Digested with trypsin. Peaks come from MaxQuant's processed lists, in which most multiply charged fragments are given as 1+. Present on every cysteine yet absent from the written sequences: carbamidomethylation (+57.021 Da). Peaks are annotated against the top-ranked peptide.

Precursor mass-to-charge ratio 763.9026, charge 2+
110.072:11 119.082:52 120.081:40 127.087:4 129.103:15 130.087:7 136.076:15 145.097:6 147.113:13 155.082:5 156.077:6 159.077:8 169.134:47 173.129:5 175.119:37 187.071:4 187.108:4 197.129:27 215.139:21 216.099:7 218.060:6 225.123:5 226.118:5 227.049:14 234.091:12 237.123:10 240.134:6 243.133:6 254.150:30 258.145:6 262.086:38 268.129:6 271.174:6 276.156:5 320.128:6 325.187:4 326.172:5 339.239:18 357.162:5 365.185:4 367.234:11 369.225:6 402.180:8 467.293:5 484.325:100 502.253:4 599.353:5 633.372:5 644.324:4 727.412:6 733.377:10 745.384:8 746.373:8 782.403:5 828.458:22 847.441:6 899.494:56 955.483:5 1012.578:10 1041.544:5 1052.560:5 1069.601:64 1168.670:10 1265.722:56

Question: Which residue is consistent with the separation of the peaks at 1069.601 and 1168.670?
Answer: Measured gap 99.069 versus residue mass 99.068: a match to valine (V).

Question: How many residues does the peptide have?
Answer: 14 residues.

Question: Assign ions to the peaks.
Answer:
mz,ion
175.119,y1 +R
484.325,y4 +PVL
599.353,y5 +D
727.412,y6 +Q
828.458,y7 +T
899.494,y8 +A
1012.578,y9 +I
1069.601,y10 +G
1168.670,y11 +V
1265.722,y12 +P
633.372,y12++
262.086,b2 +TC
271.174,y2-NH3
234.091,a2
169.134,internal PV-CO
197.129,internal PV
254.150,internal PVG
357.162,internal CPV
367.234,internal PVGI

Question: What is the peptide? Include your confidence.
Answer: TCPVGIATQDPVLR (prob. 99%)

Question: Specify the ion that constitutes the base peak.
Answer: At m/z 484.325 the ion is y4, which denotes the last 4 residues (PVLR), charge 1+.

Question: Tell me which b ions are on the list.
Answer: b2.

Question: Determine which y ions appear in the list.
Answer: y1, y4, y5, y6, y7, y8, y9, y10, y11 and y12.

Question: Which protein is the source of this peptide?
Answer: glutamate synthase (NADH) (LOC118262156, A0A9R0EEA1, Spodoptera frugiperda), residues 1145 to 1158 (shared; other genes: 2).